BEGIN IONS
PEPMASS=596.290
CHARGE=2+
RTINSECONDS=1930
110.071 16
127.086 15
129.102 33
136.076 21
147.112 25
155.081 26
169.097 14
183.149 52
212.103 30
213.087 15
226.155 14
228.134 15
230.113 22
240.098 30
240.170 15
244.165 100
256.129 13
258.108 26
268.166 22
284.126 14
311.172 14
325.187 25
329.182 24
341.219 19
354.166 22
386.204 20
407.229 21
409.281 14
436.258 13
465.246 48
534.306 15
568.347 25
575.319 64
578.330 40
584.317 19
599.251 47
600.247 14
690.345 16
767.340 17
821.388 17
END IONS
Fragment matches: 129.102 is y1-H2O, 136.076 is imm(Y), 147.112 is y1, 169.097 is int(PA), 213.087 is int(DP), 226.155 is y2-H2O, 230.113 is a2, 240.098 is b2-H2O, 244.165 is y2, 258.108 is b2, 284.126 is int(DPA), 354.166 is b3-NH3, 407.229 is y3, 575.319 is y5, 599.251 is b5-H2O, 690.345 is y6, 767.340 is b7-H2O, 821.388 is y7
Ranked matches: {"QELMDPAYPK": 0.99}
Modifications: none; Molecular formula: C53H82N12O17S; Monoisotopic mass: 1190.5642 Da; Cleavages seen: 7 of 9; Organism: Mus musculus

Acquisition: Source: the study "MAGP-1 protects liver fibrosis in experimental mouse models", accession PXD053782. Material from Mus musculus was analysed. Sample conditions: material: liver extracellular matrix scaffold; genotype: wild type (Mfap2+/+ littermate); treatment: carbon tetrachloride (CCl4) injection; time: 8 weeks of CCl4; extract: decellularized insoluble matrix, in-solution digest. The peptides come from proteins digested with trypsin. Mass spectrometer LTQ Orbitrap Elite, fragmentation HCD.